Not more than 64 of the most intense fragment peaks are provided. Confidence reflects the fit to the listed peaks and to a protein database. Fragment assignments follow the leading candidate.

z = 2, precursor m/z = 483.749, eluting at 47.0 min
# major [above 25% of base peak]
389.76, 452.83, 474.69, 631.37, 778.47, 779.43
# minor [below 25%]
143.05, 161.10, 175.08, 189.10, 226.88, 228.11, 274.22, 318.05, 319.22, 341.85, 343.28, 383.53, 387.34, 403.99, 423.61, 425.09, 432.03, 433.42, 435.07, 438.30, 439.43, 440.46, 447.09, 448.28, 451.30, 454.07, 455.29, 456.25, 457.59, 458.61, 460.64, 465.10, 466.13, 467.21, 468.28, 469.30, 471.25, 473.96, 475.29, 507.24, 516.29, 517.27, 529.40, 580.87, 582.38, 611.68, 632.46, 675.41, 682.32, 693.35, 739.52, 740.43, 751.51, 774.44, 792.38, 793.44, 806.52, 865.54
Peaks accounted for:
a2	161.10
y1	175.08
b2	189.10
y2	274.22
b3-H2O	318.05
y3	387.34
y6++	389.76
b4	451.30
p-H2O++	474.69
y4	516.29
y4 iso1	517.27
y5	631.37
y5 iso1	632.46
b6-H2O	675.41
b6	693.35
b7-H2O	774.44
y6	778.47
y6 iso1	779.43
b7	792.38
b7 iso1	793.44
y7	865.54
Candidates:
1) TSFDELVR, 0.99
Observed mass: 965.483 Da
Order not shown by the fragments: none

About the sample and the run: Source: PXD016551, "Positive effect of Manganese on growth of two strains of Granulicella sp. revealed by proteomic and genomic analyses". The sample comes from Granulicella sp. The sample: strain: WH15; genome: CP042596; material: cells (cytosolic protein extract); time: day 4 of growth; medium: PSYL5 medium. The digestion used trypsin. Precursors were fragmented using CID; instrument: LTQ Orbitrap Velos. Fragment m/z values are accurate only to about 0.5.